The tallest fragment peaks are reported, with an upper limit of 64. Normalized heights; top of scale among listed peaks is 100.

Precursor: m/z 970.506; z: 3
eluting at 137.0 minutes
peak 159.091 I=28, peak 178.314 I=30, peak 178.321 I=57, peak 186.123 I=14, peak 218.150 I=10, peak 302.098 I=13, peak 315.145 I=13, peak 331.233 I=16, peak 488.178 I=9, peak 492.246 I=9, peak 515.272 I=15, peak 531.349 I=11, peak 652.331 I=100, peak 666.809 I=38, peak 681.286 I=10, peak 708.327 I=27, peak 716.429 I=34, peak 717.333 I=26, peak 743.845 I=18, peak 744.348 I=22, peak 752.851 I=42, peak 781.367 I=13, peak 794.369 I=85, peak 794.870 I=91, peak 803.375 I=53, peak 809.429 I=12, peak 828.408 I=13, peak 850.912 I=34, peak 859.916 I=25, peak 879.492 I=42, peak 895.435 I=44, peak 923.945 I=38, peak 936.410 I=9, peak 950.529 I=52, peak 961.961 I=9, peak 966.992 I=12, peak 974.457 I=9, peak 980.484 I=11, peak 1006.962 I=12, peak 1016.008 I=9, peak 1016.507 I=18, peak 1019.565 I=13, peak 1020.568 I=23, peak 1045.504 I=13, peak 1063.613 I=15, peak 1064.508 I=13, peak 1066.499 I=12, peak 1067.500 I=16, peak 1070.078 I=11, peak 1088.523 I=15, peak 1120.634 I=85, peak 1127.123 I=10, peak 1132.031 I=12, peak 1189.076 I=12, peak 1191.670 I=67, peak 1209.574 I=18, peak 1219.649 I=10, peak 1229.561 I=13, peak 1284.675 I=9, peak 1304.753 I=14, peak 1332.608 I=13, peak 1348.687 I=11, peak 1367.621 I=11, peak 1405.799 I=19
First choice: RNPFHPFSSFDTATLAGLAYGQTVLAK (99%)
Modifications: none
Theoretical neutral mass: 2908.4872 Da
Share of listed intensity explained: 71%
Cleavages seen: 16 of 26
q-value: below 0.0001
Assigned peaks: 218.150 is y2, 331.233 is y3, 492.246 is b8++, 515.272 is b4, 531.349 is y5, 652.331 is b5, 666.809 is b11++, 681.286 is internal PFSSFD, 708.327 is b12-H2O++, 716.429 is y7, 717.333 is b12++, 743.845 is b13-H2O++, 744.348 is b13-H2O++ iso1, 752.851 is b13++, 794.369 is b14-H2O++, 794.870 is b14-H2O++ iso1, 803.375 is b14++, 850.912 is b15-H2O++, 859.916 is b15++, 879.492 is y8, 895.435 is b16++, 923.945 is b17++, 950.529 is y9, 980.484 is b18++, 1016.008 is b19++, 1016.507 is b19++ iso1, 1063.613 is y10, 1088.523 is b20-H2O++, 1120.634 is y11, 1191.670 is y12, 1304.753 is y13, 1332.608 is b11, 1405.799 is y14

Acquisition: Experimental condition: organism: Homo sapiens; method: Orbitrap Fusion Lumos, trypsin digest, EThcD. The protease used was trypsin. Dissociation method: HCD.